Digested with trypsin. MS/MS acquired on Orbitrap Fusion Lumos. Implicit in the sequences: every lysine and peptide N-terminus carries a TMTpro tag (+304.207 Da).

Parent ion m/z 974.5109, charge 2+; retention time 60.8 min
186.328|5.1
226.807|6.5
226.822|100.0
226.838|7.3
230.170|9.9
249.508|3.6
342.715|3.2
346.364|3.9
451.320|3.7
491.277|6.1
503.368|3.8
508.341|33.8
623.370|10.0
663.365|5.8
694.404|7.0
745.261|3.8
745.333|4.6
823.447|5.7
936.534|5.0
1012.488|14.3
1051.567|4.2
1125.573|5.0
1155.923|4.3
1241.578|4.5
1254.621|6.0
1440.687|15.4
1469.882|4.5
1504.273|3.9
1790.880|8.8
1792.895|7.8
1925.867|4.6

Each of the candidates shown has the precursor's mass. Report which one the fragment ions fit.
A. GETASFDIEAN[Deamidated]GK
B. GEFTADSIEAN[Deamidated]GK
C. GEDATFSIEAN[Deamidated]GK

Chosen: A (GETASFDIEAN[Deamidated]GK). Number of matched b and y ions: 13 for A, 11 for B and 11 for C.

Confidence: 0.99
Annotated peaks:
- 451.320: y1
- 508.341: y2
- 623.370: y3
- 694.404: y4
- 823.447: y5
- 936.534: y6
- 1051.567: y7
- 491.277: b2
- 663.365: b4
- 1012.488: b7
- 1125.573: b8
- 1254.621: b9
- 1440.687: b11